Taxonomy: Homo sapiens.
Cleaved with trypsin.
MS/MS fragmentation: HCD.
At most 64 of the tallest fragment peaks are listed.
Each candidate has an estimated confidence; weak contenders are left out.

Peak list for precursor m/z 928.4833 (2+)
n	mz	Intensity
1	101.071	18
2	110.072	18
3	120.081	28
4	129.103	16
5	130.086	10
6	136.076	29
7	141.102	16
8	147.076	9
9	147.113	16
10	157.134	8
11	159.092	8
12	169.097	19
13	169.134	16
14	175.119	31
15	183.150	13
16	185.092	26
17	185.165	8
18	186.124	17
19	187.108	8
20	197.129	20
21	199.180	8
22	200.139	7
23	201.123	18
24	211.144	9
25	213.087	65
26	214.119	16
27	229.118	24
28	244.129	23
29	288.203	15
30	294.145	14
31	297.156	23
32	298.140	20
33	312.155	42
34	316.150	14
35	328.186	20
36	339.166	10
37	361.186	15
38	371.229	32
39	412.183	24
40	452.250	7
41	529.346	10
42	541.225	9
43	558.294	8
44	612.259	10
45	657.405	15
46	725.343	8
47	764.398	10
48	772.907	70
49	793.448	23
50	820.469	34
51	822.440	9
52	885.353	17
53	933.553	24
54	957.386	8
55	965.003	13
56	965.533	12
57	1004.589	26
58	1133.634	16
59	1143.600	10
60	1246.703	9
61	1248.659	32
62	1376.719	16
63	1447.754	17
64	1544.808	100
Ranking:
* N(deam)PVPAQDEALYQQLLR, secure
Modified residues: deamidation on N1 | Monoisotopic mass: 1854.9476 Da | Error: +2.4 ppm | Explained intensity: 61% | Bond coverage: 13 of 15 | From protein: Chloride intracellular channel protein 3 (CLIC3, O95833) | Organism: Homo sapiens | Neutral mass: 1854.952 Da | Order not shown by the fragments: N1-P2, Q13-L14
Fragment annotation: y13 = 1544.808, y13++ = 772.907, b2 = 213.087, b3 = 312.155, y6 = 820.469, y10 = 1248.659, y1 = 175.119, imm. Y = 136.076, y8 = 1004.589, a2 = 185.092, PAQD internal = 412.183, y7 = 933.553, PAQ internal = 297.156, PV internal = 197.129, PA internal = 169.097, imm. Q = 101.071, y12 = 1447.754, y11 = 1376.719, PA-CO internal = 141.102, PV-CO internal = 169.134, y9 = 1133.634, y5 = 657.405, y2 = 288.203, b3-H2O = 294.145, y4 = 529.346, PAQDEA internal = 612.259, y13-NH3++ = 764.398, PAQDE internal = 541.225, y14++ = 822.440